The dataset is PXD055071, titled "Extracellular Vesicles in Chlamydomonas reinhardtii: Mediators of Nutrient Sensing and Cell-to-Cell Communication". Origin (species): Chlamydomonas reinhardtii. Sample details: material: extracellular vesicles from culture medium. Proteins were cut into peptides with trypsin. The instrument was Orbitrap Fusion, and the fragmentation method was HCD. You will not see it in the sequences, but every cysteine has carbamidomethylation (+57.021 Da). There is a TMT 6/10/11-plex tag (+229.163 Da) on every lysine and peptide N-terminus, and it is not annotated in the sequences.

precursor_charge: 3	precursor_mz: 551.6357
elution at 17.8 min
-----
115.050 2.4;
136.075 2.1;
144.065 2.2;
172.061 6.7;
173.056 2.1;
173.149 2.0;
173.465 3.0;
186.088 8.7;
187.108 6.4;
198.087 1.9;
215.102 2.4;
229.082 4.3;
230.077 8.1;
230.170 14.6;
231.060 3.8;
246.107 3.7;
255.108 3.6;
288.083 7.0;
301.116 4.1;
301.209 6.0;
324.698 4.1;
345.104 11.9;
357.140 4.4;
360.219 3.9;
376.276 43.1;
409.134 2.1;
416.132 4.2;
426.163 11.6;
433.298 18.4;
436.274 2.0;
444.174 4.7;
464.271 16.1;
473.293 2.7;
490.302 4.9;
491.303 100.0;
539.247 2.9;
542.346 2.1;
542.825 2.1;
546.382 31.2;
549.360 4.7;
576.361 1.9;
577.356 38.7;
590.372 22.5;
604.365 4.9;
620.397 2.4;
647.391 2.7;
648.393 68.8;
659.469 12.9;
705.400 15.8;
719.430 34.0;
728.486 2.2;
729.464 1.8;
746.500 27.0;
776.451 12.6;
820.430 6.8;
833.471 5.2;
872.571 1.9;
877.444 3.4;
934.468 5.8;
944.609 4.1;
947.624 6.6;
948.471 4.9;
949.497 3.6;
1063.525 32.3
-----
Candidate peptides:
  AYLAAGGDDVDK, 0.99
Elemental formula: C67[13C]8H119N15[15N]2O24
Calculated mass: 1651.8823 Da
Precursor error: +1.8 ppm
Share of listed intensity explained: 71%
Bonds covered: 11 of 11
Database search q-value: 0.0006
Protein: Intraflagellar transport protein 172 (IFT172, Q5DM57)
Location: 997-1008
Taxon: Chlamydomonas reinhardtii
Measured neutral mass: 1651.885 Da
Residues the ladder does not order: none
What each peak is:
GG internal: 115.050
imm Y: 136.075
GD internal: 173.056
AGG internal: 186.088
DV-CO internal: 187.108
DV internal: 215.102
GGD internal: 230.077
whole tag: 230.170
DD internal: 231.060
GDD internal: 288.083
AGGD internal: 301.116
b1: 301.209
GGDD internal: 345.104
y1: 376.276
a2: 436.274
b2: 464.271
y2-H2O: 473.293
y2: 491.303
a3: 549.360
b3: 577.356
y3: 590.372
a4: 620.397
b4: 648.393
y4: 705.400
b5: 719.430
b6: 776.451
y5: 820.430
b7: 833.471
y6: 877.444
y7: 934.468
b9: 1063.525